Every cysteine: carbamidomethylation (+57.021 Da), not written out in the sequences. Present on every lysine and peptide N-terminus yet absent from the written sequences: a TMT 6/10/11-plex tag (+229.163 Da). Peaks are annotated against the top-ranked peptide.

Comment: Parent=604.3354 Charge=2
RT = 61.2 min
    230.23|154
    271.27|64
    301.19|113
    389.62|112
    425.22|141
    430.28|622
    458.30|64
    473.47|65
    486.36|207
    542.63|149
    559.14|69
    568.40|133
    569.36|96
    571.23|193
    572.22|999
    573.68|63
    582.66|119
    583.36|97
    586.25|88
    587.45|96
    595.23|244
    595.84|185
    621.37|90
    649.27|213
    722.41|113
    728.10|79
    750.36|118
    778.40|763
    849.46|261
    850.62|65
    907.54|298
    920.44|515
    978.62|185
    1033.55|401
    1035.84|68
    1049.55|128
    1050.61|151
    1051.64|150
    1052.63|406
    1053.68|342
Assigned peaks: 301.19: b1, 430.28: y4, 458.30: a3, 486.36: b3, 595.23: parent-H2O²⁺, 621.37: a4, 649.27: b4, 722.41: y6, 750.36: a5, 778.40: b5, 849.46: b6, 850.62: b6 M+1, 907.54: y8, 920.44: b7, 1033.55: b8
Peptide: AGQYEAALR - 0.99
Elemental formula: C50[13C]4H87N14[15N]O16; Mass error: +0.2 ppm; Bonds covered: 7 of 8; Measured neutral mass: 1206.656 Da; Order not shown by the fragments: G2-Q3

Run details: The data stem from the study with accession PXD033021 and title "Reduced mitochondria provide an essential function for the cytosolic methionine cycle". Source organism: Paratrimastix pyriformis. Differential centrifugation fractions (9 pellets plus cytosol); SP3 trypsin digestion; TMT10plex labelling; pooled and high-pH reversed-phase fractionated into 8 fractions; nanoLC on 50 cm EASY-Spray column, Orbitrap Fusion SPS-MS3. Experimental condition: material: cells; tmt channels: differential centrifugation subcellular fractions (LOPIT). The protease here was trypsin. Acquisition: CID on Orbitrap Fusion. Fragment masses are of low resolution, good to about 0.5 m/z.